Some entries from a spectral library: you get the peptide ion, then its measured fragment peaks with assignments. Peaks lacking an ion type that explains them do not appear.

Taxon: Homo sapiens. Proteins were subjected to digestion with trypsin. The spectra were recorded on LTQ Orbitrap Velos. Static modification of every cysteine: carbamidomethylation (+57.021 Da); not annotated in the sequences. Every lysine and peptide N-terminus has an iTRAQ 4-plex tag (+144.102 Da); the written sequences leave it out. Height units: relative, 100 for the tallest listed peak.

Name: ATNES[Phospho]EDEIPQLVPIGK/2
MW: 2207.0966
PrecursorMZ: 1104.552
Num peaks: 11
145.108 6 intact tag
216.149 7 b1
291.215 15 y1
339.203 22 IPQ internal
348.237 90 y2
431.234 10 b3
461.323 19 y3
558.374 100 y4
560.278 6 b4
873.378 12 b7-H3PO4
1002.404 9 b8-H3PO4
How sure: high, 99%